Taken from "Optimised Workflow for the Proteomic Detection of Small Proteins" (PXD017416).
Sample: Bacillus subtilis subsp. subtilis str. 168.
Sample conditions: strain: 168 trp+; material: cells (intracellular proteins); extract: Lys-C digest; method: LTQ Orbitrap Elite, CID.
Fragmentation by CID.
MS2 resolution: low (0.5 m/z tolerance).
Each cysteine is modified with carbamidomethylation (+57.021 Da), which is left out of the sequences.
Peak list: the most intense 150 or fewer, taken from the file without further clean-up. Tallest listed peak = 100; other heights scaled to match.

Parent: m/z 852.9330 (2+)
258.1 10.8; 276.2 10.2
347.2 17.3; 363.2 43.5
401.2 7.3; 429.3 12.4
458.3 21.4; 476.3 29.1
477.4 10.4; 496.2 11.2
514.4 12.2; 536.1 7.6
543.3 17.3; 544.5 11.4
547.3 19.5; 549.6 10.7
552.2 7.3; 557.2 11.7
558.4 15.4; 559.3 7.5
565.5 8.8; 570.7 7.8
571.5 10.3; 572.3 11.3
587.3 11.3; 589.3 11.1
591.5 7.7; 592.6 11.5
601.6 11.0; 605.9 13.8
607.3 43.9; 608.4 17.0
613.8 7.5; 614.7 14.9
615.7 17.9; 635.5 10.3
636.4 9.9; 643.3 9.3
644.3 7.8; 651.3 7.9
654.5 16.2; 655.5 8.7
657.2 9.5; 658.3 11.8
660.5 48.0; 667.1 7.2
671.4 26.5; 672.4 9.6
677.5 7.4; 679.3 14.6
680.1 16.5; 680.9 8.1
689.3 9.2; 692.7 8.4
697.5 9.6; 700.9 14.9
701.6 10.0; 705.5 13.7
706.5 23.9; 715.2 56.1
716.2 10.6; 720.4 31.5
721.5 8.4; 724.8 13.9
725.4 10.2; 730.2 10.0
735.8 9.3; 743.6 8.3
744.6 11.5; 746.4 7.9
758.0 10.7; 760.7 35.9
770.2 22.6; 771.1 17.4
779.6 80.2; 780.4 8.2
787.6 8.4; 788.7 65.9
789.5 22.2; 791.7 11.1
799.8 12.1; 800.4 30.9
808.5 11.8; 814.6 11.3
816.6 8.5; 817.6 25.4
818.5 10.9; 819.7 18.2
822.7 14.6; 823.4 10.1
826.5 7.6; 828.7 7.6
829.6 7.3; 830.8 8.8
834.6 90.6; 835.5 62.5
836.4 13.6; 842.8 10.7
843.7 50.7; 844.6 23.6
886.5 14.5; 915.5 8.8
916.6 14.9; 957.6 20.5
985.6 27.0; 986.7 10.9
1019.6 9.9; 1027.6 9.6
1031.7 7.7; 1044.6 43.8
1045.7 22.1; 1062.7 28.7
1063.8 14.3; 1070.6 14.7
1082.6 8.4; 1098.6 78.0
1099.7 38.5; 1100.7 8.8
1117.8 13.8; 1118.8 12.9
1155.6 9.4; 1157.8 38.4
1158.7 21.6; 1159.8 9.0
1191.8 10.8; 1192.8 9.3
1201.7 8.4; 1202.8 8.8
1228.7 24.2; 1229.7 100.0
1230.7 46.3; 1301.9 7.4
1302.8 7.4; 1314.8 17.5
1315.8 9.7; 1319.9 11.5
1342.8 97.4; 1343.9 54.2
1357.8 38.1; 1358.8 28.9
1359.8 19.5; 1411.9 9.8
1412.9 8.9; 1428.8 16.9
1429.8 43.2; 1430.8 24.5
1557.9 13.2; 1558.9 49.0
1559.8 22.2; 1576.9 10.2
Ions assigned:
276.2,y2 +EK
363.2,y3 +S
476.3,y4 +L
607.3,y5 +M
720.4,y6 +L
1062.7,y9 +SRV
1191.8,y10 +E
1319.9,y11 +Q
660.5,y11++
760.7,y13++ +AE
817.6,y14++ +N
514.4,b5
643.3,b6 +E
886.5,b8 +SR
985.6,b9 +V
1098.6,b10 +L
1229.7,b11 +M
1342.8,b12 +L
1429.8,b13 +S
1558.9,b14 +E
458.3,y4-H2O
401.2,y7-H2O++
957.6,y8-H2O
1302.8,y11-NH3
651.3,y11-H2O++
496.2,b5-H2O
843.7,precursor-H2O++
477.4,y4 isotope
608.4,y5 isotope
721.5,y6 isotope
986.7,b9 isotope
1063.8,y9 isotope
1099.7,b10 isotope
1192.8,y10 isotope
1230.7,b11 isotope
1343.9,b12 isotope
1559.8,b14 isotope
Sequence: ANAEQESRVLMLSEK (0.99)
Modifications: none
Explained intensity: 38%
Bond coverage: 12 of 14
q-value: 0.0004
From protein: Iron-sulfur cluster assembly protein SufD (sufD, O32165)
Organism: Bacillus subtilis
Neutral mass: 1703.851 Da